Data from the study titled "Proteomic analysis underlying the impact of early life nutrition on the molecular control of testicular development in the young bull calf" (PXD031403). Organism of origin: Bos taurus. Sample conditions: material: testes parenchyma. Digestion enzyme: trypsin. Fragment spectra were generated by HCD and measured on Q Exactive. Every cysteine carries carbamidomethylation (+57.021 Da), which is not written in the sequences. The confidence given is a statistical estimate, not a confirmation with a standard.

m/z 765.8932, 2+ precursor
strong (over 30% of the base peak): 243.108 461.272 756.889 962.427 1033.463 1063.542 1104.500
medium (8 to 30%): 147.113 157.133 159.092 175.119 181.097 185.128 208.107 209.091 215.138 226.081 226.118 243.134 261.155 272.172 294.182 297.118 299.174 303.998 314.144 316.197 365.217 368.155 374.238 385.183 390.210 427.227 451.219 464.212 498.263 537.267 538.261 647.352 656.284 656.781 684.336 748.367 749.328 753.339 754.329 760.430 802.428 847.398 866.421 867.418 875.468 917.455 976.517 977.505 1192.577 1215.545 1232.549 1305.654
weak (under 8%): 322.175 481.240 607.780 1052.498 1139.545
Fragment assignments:
m/z 147.113: y1
m/z 261.155: y2
m/z 374.238: y3
m/z 461.272: y4
m/z 647.352: y5
m/z 760.430: y6
m/z 875.468: y7
m/z 976.517: y8
m/z 1063.542: y9
m/z 1192.577: y10
m/z 1305.654: y11
m/z 226.118: b2
m/z 208.107: b2-H2O
m/z 209.091: b2-NH3
m/z 322.175: b3-NH3
m/z 451.219: b4-NH3
m/z 537.267: b5-H2O
m/z 538.261: b5-NH3
m/z 753.339: b7-H2O
m/z 754.329: b7-NH3
m/z 866.421: b8-H2O
m/z 867.418: b8-NH3
m/z 1052.498: b9-H2O
m/z 1139.545: b10-H2O
m/z 756.889: prec-H2O++
m/z 159.092: imm W
Candidates, best first:
1) QPLESTDLWSLNK - secure
Mods: none
Monoisotopic mass: 1529.7726 Da
Error: -0.5 ppm
Cleavages seen: 11 of 12
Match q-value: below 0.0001
Protein match: Multidrug resistance-associated protein 1 (ABCC1, Q8HXQ5)
Taxon: Bos taurus
Residues the ladder does not order: Q1-P2